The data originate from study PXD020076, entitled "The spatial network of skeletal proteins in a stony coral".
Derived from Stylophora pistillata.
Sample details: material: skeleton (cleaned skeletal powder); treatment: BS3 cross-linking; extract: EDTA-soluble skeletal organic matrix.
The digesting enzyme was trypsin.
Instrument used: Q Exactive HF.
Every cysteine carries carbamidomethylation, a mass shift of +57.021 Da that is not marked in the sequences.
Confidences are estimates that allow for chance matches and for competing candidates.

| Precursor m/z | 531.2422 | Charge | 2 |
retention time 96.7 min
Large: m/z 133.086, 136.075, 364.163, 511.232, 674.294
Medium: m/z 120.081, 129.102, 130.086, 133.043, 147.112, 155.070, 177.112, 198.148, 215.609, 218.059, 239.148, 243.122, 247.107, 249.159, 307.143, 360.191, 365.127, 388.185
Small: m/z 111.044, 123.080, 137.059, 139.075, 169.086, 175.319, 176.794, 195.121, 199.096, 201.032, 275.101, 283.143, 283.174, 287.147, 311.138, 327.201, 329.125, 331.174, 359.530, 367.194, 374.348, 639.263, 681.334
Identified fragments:
147.112,y1 +K
307.143,y2 +C
364.163,y3 +G
511.232,y4 +F
674.294,y5 +Y
275.101,b2 +(-17.03)-QY
388.185,b3 +I
129.102,y1-H2O
130.086,y1-NH3
247.107,a2
360.191,a3
218.059,int(GC)
283.143,int(YF-CO)
311.138,int(YF)
365.127,int(FGC)
120.081,F immonium
133.043,C(cam) immonium
136.075,Y immonium
Putative peptide: (-17.03)-QYIYFGCK (0.99)
Theoretical neutral mass: 1060.4688 Da
Matched intensity: 69%
Cleavages seen: 6 of 7
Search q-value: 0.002